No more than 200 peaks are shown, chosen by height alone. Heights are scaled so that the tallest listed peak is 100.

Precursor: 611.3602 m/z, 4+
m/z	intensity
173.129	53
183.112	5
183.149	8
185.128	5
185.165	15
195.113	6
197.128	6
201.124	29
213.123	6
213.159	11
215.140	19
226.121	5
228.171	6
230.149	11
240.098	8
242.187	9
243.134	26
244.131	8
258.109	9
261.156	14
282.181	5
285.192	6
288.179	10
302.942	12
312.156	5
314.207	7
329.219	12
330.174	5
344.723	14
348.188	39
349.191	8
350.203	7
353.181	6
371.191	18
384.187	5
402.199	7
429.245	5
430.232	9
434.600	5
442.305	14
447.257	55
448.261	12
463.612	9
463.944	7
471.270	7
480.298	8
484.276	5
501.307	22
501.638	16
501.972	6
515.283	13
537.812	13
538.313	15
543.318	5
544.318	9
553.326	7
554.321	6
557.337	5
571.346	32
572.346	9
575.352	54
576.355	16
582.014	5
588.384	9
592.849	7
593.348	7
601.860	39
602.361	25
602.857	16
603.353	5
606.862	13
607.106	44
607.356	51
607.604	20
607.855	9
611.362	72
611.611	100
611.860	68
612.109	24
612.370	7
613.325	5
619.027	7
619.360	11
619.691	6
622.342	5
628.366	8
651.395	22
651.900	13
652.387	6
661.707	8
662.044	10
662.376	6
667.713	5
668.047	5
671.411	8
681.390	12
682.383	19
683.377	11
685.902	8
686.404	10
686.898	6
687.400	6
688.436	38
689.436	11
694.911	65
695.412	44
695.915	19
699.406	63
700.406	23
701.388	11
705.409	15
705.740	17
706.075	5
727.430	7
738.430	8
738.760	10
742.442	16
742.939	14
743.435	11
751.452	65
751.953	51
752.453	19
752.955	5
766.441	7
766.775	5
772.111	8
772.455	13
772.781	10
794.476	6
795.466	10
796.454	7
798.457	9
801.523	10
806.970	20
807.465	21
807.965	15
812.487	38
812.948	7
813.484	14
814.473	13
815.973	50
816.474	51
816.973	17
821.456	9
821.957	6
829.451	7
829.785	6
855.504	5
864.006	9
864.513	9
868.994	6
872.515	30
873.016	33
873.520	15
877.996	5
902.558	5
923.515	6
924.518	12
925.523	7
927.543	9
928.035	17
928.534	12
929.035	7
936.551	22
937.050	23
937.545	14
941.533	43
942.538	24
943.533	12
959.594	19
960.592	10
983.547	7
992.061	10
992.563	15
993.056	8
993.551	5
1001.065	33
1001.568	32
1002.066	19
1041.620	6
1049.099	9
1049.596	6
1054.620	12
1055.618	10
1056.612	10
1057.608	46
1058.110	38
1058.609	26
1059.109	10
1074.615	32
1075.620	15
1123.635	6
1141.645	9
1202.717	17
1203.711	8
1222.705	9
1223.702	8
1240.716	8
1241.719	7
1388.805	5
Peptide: KTVLEQLELSVKDGTILKVSNK
Est. probability: 0.99
PTMs: none
Theoretical neutral mass: 2441.4105 Da
Precursor error: +0.5 ppm
Explained intensity: 89%
Bond coverage: 19 of 21
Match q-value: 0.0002
Taxon: Homo sapiens
Residues the ladder does not order: G14-T15, N21-K22
Ion assignments: 261.156 = y2 | 348.188 = y3 | 447.257 = y4 | 575.352 = y5 | 288.179 = y5^2 | 688.436 = y6 | 344.723 = y6^2 | 801.523 = y7 | 959.594 = y9 | 480.298 = y9^2 | 1074.615 = y10 | 537.812 = y10^2 | 1202.717 = y11 | 601.860 = y11^2 | 651.395 = y12^2 | 434.600 = y12^3 | 1388.805 = y13 | 694.911 = y13^2 | 463.612 = y13^3 | 751.452 = y14^2 | 501.307 = y14^3 | 815.973 = y15^2 | 544.318 = y15^3 | 872.515 = y16^2 | 582.014 = y16^3 | 936.551 = y17^2 | 1001.065 = y18^2 | 667.713 = y18^3 | 1057.608 = y19^2 | 705.409 = y19^3 | 738.430 = y20^3 | 772.111 = y21^3 | 230.149 = b2 | 329.219 = b3 | 442.305 = b4 | 571.346 = b5 | 699.406 = b6 | 350.203 = b6^2 | 812.487 = b7 | 941.533 = b8 | 471.270 = b8^2 | 1054.620 = b9 | 1141.645 = b10 | 1240.716 = b11 | 821.456 = b15^2 | 877.996 = b16^2 | 244.131 = y2-NH3 | 330.174 = y3-H2O | 429.245 = y4-H2O | 430.232 = y4-NH3 | 557.337 = y5-H2O | 671.411 = y6-NH3 | 1056.612 = y10-H2O | 592.849 = y11-H2O^2 | 593.348 = y11-NH3^2 | 685.902 = y13-H2O^2 | 686.404 = y13-NH3^2 | 742.442 = y14-H2O^2 | 806.970 = y15-H2O^2 | 864.006 = y16-NH3^2 | 927.543 = y17-H2O^2 | 928.035 = y17-NH3^2 | 992.061 = y18-H2O^2 | 992.563 = y18-NH3^2 | 1049.099 = y19-NH3^2 | 213.123 = b2-NH3 | 554.321 = b5-NH3 | 681.390 = b6-H2O | 682.383 = b6-NH3 | 794.476 = b7-H2O | 795.466 = b7-NH3 | 923.515 = b8-H2O | 1123.635 = b10-H2O | 1222.705 = b11-H2O | 812.948 = b15-NH3^2 | 868.994 = b16-H2O^2 | 606.862 = p-H2O^4 | 607.106 = p-NH3^4 | 611.362 = p^4 | 173.129 = internal TV-CO | 183.112 = internal TV-H2O | 185.165 = internal VL-CO | 197.128 = internal TI-H2O | 201.124 = internal TV | 213.159 = internal VL | 215.140 = internal TI | 228.171 = internal VK | 240.098 = internal EQ-H2O | 242.187 = internal LK | 243.134 = internal LE | 258.109 = internal EQ | 314.207 = internal TVL | 353.181 = internal LEQ-H2O | 371.191 = internal LEQ | 402.199 = internal KDGT | 484.276 = internal LEQL | 349.191 = y3 13C | 448.261 = y4 13C | 463.944 = y13^3 13C | 501.638 = y14^3 13C | 501.972 = y14^3 13C2 | 538.313 = y10^2 13C | 572.346 = b5 13C | 576.355 = y5 13C | 602.361 = y11^2 13C | 607.356 = p-NH3^4 13C | 607.604 = p-NH3^4 13C2 | 607.855 = p-NH3^4 13C3 | 611.611 = p^4 13C | 611.860 = p^4 13C2 | 612.109 = p^4 13C3 | 651.900 = y12^2 13C | 668.047 = y18^3 13C | 689.436 = y6 13C | 695.412 = y13^2 13C | 695.915 = y13^2 13C2 | 700.406 = b6 13C | 705.740 = y19^3 13C | 706.075 = y19^3 13C2 | 738.760 = y20^3 13C | 742.939 = y14-H2O^2 13C | 743.435 = y14-H2O^2 13C2 | 751.953 = y14^2 13C | 752.453 = y14^2 13C2 | 752.955 = y14^2 13C3 | 807.465 = y15-H2O^2 13C | 807.965 = y15-H2O^2 13C2 | 813.484 = b7 13C | 816.474 = y15^2 13C | 816.973 = y15^2 13C2 | 821.957 = b15^2 13C | 864.513 = y16-NH3^2 13C | 873.016 = y16^2 13C | 873.520 = y16^2 13C2 | 928.534 = y17-NH3^2 13C | 929.035 = y17-NH3^2 13C2 | 937.050 = y17^2 13C | 937.545 = y17^2 13C2 | 942.538 = b8 13C | 943.533 = b8 13C2 | 960.592 = y9 13C | 993.056 = y18-NH3^2 13C | 993.551 = y18-NH3^2 13C2 | 1001.568 = y18^2 13C | 1002.066 = y18^2 13C2 | 1049.596 = y19-NH3^2 13C | 1055.618 = b9 13C | 1058.110 = y19^2 13C | 1058.609 = y19^2 13C2 | 1059.109 = y19^2 13C3 | 1075.620 = y10 13C | 1203.711 = y11 13C | 1223.702 = b11-H2O 13C | 1241.719 = b11 13C

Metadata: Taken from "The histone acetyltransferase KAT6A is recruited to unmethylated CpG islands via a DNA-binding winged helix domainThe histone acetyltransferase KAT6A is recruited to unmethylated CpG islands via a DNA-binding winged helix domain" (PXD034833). The sample originates from Homo sapiens. Proteolytic enzyme: trypsin. Precursors were fragmented using HCD; instrument: Q Exactive HF.